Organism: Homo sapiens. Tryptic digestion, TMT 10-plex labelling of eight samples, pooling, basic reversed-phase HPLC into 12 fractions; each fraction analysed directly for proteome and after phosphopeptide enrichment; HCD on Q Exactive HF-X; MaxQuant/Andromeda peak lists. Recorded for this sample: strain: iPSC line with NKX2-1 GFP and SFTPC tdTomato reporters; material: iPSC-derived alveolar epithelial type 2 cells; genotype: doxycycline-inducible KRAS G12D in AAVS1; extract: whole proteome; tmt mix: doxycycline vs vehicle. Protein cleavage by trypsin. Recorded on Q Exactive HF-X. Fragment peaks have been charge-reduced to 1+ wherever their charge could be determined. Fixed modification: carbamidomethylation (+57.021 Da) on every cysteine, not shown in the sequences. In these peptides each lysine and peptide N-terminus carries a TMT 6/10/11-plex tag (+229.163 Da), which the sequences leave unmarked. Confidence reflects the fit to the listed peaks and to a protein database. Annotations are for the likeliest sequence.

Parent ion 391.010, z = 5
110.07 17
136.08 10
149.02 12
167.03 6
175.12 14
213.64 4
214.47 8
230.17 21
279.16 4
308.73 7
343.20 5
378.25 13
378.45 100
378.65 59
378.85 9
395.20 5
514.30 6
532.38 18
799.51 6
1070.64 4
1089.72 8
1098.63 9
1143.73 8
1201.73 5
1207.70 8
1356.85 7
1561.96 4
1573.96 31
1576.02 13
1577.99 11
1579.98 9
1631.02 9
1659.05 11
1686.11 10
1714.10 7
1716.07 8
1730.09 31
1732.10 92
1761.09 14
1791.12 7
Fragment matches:
mz,ion
230.17,cleaved tag
110.07,imm H
175.12,y(1)
136.08,imm Y
1098.63,b(6)
514.30,b(5)^2
343.20,b(5)^3
395.20,y(3)
1070.64,a(6)
Putative peptide: SHESKAHASYYGR
Estimated confidence: fairly high
Other candidates: none
Modifications: only the fixed ones; Intensity explained: 15%; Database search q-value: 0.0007; Residues whose order the peaks leave open: S1-K5, H7-Y10, Y11-G12